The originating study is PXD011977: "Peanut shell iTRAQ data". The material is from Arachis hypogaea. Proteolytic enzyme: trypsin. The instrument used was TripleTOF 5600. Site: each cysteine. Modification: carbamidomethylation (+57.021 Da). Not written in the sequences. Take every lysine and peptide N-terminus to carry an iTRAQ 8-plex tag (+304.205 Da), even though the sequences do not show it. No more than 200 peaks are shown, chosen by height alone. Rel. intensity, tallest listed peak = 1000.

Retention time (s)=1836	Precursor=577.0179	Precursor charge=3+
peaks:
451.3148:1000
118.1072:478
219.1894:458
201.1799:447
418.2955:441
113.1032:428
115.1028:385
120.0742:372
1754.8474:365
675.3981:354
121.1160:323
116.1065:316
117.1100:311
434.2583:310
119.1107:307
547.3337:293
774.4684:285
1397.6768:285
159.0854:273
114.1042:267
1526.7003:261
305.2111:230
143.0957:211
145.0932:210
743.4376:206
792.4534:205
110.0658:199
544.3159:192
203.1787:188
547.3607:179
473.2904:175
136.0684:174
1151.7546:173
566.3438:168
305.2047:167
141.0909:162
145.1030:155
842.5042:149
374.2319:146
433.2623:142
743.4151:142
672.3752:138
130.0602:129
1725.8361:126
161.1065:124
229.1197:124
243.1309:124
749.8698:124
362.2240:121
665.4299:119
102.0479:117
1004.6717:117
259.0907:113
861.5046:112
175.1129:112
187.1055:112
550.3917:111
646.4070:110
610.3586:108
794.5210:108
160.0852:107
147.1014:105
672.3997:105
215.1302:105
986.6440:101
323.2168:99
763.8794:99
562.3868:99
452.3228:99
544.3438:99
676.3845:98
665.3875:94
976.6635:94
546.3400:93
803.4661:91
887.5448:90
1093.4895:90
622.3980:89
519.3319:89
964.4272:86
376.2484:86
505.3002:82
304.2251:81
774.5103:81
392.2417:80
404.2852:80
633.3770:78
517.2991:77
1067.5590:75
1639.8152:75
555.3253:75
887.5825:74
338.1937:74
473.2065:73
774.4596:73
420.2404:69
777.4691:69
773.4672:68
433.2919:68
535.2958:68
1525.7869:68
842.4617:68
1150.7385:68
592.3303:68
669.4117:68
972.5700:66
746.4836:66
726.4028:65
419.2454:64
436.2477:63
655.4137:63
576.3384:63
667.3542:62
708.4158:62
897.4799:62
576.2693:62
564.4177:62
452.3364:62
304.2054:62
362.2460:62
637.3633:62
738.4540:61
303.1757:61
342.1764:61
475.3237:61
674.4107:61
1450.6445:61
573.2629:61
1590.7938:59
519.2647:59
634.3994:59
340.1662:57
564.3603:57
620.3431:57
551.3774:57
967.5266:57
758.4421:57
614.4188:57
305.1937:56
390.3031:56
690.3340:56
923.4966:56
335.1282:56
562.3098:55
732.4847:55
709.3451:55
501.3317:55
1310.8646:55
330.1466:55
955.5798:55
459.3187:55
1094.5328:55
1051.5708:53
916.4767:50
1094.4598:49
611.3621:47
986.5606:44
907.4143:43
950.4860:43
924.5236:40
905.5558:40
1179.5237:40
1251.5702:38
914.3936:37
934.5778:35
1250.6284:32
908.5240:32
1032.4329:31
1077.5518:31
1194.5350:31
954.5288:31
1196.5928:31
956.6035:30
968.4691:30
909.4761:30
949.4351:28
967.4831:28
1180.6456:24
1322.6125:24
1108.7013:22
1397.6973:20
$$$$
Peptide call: IEQVIVAQAAVQR - 90%
Molecular formula: C69[13C]7H133N22[15N]O22
Explained intensity: 25%
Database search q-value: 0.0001
Order not shown by the fragments: A10-V11, Q12-R13
Labelled peaks: 113.1032 [reporter]; 114.1042 [reporter]; 115.1028 [reporter]; 116.1065 [reporter]; 117.1100 [reporter]; 118.1072 [reporter]; 119.1107 [reporter]; 121.1160 [reporter]; 303.1757 [y2]; 305.2111 [intact tag]; 390.3031 [a1]; 418.2955 [b1]; 473.2904 [y4]; 544.3159 [y5]; 547.3337 [b2]; 672.3752 [y6]; 675.3981 [b3]; 726.4028 [y7-NH3]; 743.4151 [y7]; 774.4684 [b4]; 887.5448 [b5]; 955.5798 [y9]